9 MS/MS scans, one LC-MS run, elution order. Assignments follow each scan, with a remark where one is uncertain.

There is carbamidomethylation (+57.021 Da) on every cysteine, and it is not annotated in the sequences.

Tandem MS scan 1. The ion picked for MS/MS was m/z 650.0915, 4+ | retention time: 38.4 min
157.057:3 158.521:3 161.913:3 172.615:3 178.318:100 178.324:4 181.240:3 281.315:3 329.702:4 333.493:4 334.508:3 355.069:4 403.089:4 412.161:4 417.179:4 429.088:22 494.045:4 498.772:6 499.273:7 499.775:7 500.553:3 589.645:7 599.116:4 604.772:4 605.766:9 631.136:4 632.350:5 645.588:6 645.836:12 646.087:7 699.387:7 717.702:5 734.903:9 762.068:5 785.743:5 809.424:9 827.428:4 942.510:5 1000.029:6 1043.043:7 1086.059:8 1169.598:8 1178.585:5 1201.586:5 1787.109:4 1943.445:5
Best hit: TAAAPLPPRPVHDGAAVSSANSTPQGK
ID confidence: 0.60
Close rivals: another sequence or form, 0.40
Peak labels:
mz,ion
645.836,p-NH3++++
734.903,c15++
1169.598,z24++
646.087,p-NH3++++ isotope
1043.043,c22++
699.387,c14++
645.588,p-H2O++++
942.510,c20++
1201.586,z13
827.428,z26+++

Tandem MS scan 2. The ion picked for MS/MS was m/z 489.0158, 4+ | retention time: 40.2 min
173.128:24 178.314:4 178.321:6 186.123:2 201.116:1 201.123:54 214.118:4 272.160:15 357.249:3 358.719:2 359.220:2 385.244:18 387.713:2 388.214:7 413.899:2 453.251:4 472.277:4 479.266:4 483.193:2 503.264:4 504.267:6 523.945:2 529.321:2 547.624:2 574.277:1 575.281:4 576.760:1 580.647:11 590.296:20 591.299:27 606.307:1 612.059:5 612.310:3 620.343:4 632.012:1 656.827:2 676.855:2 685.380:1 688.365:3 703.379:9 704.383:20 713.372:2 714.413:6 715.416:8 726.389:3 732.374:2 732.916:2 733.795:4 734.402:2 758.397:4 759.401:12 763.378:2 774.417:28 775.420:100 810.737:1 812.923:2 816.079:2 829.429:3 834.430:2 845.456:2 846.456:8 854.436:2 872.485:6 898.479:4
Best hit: NVVAGDPSPDGKGTLEIKR
ID confidence: 0.90
Peak labels:
mz,ion
580.647,y17+++
898.479,c18++
214.118,b2
656.827,c14++
529.321,z4
186.123,a2
547.624,y16+++
834.430,c17++
854.436,c9
713.372,c15++
523.945,y15+++
812.923,z16++
606.307,c13++

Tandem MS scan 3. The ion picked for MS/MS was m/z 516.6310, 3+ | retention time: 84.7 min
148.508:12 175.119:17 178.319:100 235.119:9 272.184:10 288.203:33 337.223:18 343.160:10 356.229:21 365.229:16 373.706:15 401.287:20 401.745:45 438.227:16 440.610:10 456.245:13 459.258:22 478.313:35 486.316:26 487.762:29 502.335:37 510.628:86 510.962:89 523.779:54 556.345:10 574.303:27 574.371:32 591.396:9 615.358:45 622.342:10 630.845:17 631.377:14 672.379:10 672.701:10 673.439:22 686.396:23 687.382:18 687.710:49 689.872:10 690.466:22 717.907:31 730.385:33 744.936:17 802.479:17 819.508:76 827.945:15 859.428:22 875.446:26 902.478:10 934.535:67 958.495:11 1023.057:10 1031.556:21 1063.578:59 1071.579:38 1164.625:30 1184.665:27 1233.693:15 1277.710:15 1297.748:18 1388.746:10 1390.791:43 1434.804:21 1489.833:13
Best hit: PHILIVEDETIIR
ID confidence: 0.99
Peak labels:
mz,ion
510.962,p-H2O+++ isotope
510.628,p-H2O+++
819.508,c7
934.535,c8
1063.578,c9
523.779,b9++
615.358,z5
401.745,b7++
1390.791,c12
1071.579,z9
502.335,y4
478.313,c4
730.385,z6
288.203,y2
574.371,b5
717.907,z12++
1164.625,c10
487.762,y8++
1184.665,z10
574.303,b10++
486.316,z4
875.446,y7
690.466,c6
673.439,b6
459.258,b8++
859.428,z7
1434.804,z12
401.287,y3
1297.748,z11
687.382,b12++
337.223,b6++
802.479,b7
630.845,b11++
175.119,y1
365.229,c3
438.227,y7++
1277.710,c11
373.706,y6++
631.377,y5
958.495,z8
272.184,z2
235.119,b2
591.396,c5

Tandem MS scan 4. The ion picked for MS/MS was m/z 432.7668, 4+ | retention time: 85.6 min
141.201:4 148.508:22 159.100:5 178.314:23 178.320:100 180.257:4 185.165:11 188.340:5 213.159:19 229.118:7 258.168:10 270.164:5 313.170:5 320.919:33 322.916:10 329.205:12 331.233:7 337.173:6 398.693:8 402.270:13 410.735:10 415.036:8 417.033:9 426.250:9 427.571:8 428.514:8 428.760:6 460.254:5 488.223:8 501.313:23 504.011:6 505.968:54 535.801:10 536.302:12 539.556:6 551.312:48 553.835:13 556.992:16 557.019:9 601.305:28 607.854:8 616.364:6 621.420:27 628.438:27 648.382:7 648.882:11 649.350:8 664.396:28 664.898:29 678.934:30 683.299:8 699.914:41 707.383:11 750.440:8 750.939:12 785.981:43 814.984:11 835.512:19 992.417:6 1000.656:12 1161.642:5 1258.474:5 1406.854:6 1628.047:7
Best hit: LVTAIIKPFKLDDVR
ID confidence: 0.99
Peak labels:
mz,ion
505.968,y13+++
551.312,z9++
785.981,c14++
699.914,z12++
678.934,c12++
664.898,z11++ isotope
664.396,z11++
601.305,z5
628.438,c6
621.420,c11++
213.159,b2
402.270,c4
750.939,z13++ isotope
1000.656,c9
185.165,a2
258.168,z2
488.223,z4
750.440,z13++
607.854,z10++
229.118,internal LD
331.233,c3
159.100,z1

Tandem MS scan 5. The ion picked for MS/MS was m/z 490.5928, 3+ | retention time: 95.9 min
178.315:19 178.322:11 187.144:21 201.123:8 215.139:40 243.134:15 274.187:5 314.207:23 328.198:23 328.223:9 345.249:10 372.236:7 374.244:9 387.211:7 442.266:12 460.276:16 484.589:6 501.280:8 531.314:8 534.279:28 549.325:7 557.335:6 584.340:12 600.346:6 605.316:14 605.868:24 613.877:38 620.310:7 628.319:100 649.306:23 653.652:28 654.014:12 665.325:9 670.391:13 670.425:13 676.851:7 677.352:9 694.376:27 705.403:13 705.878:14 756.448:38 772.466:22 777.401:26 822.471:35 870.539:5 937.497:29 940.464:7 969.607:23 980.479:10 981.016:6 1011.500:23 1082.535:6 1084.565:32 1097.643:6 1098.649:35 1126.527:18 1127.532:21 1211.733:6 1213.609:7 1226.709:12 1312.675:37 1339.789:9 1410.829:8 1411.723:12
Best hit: TILDAYKDFEVR
ID confidence: 0.99
Peak labels:
mz,ion
628.319,y10++
215.139,b2
1312.675,c11
822.471,c7
1084.565,c9
937.497,c8
534.279,z4
694.376,c6
777.401,z6
1011.500,z8
649.306,z5
187.144,a2
1127.532,z9+H
1126.527,z9
460.276,c4
345.249,c3
665.325,y5
328.223,b3
677.352,b6
531.314,c5
387.211,z3
676.851,z11++
940.464,z7
1213.609,c10
620.310,z10++
484.589,p-H2O+++
274.187,y2

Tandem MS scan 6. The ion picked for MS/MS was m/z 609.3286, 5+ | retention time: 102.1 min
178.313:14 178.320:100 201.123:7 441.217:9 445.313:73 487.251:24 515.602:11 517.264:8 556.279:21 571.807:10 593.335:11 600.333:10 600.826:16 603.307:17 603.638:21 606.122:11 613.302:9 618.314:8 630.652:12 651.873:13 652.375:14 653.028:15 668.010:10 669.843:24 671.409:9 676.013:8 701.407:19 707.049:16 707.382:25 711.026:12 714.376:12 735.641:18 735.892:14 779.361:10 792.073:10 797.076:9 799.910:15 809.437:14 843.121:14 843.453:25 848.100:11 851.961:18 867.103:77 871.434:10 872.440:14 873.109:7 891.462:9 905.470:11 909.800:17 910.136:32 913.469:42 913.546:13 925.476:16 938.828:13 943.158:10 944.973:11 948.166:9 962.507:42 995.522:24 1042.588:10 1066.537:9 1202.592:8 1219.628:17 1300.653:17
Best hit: SLVKEPNKELFVDWRPYLGHTWTAR
ID confidence: 0.90
Peak labels:
mz,ion
867.103,z21+++
445.313,c4
962.507,c24+++
910.136,z22+++ isotope
707.382,c17+++ isotope
843.453,b14++
701.407,c12++
851.961,c14++
909.800,z22+++
603.307,internal WRPY
925.476,z8
707.049,c17+++
652.375,c11++ isotope
809.437,c20+++
872.440,y21+++
843.121,c21+++
913.546,c8
651.873,c11++
938.828,c23+++
711.026,z17+++
944.973,z15++
668.010,z16+++
871.434,z14++
1042.588,c9
948.166,y23+++
671.409,c6
797.076,y19+++
618.314,z5
517.264,z4
201.123,b2

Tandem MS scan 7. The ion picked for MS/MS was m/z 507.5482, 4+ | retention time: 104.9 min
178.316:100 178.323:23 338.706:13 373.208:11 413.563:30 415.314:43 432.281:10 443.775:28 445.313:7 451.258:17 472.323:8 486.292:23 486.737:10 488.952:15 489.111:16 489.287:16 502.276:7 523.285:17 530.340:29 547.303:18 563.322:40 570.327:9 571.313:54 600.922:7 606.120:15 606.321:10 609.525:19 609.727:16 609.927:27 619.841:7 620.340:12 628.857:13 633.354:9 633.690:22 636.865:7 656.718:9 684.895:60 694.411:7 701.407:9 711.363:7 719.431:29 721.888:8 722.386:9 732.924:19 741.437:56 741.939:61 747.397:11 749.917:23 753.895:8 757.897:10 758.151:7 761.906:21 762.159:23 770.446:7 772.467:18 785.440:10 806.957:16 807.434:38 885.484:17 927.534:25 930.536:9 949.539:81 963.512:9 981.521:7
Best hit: LKRDELTGDIPIIMLTAK
ID confidence: 0.90
Peak labels:
mz,ion
949.539,c17++
741.939,c13++ isotope
684.895,c12++
741.437,c13++
571.313,b10++
415.314,c3
563.322,y5
807.434,z15++
413.563,b11+++
530.340,c4
443.775,y8++
749.917,z14++
732.924,b13++
547.303,z5
772.467,c6
885.484,z16++
523.285,c9++
451.258,b12+++
489.287,b13+++ isotope
806.957,c14++
488.952,b13+++
338.706,y6++
628.857,z12++
432.281,y4
930.536,c8
570.327,b15+++
619.841,b11++
636.865,y12++

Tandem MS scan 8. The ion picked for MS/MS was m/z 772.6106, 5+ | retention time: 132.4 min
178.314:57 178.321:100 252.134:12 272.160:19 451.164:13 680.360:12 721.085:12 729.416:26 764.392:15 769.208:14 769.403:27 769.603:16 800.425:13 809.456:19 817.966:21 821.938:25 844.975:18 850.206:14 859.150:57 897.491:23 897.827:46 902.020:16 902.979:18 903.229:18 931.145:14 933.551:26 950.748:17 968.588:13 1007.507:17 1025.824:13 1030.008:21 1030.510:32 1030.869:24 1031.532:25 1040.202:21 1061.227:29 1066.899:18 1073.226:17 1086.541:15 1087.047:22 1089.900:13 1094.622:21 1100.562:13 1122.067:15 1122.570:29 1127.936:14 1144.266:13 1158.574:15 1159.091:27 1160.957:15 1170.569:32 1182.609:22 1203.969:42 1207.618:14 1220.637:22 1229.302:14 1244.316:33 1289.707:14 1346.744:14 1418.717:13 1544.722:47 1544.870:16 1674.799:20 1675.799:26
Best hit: FSEVLSTPEYDNFKSPVTLALGHDIGGKPVITDLAK
ID confidence: 0.90
Peak labels:
mz,ion
859.150,z25+++
897.827,z26+++ isotope
1170.569,c10
1030.510,c18++ isotope
1122.570,c20++ isotope
769.403,p-NH3^5 isotope
729.416,z22+++
1675.799,c14 isotope
897.491,z26+++
1087.047,c19++ isotope
1182.609,c33+++
1030.008,c18++
1674.799,c14
809.456,z16++
844.975,z17++
1007.507,c9
769.603,p-NH3^5 2nd isotope
1086.541,c19++
1122.067,c20++
769.208,p-NH3^5
968.588,z9
1089.900,z31+++
1144.266,c32+++
252.134,c2
680.360,c6

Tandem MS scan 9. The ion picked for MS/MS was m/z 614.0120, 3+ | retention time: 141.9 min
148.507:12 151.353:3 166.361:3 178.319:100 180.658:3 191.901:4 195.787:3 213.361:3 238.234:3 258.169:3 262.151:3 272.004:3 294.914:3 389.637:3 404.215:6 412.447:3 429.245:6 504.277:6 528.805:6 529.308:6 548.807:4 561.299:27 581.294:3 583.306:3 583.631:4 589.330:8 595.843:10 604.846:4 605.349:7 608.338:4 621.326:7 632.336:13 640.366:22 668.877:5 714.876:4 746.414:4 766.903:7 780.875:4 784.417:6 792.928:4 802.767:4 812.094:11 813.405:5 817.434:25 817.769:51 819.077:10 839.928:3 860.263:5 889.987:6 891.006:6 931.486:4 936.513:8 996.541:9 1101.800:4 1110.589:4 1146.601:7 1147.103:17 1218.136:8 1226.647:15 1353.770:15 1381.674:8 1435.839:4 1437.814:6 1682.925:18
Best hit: TVADNVALPLTLAGELSR
ID confidence: 0.90
Peak labels:
mz,ion
561.299,y5
1682.925,c17
1353.770,c14
632.336,y6
529.308,y10++ isotope
784.417,b8
1437.814,z14
404.215,c4
528.805,y10++
504.277,y4
608.338,p-NH3+++
262.151,y2

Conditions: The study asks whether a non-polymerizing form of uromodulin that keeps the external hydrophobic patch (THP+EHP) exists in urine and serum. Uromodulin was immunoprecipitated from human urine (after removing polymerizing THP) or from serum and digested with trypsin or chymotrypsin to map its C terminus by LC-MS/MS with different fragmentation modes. Protease: trypsin. Note that fragmentation was by EThcD.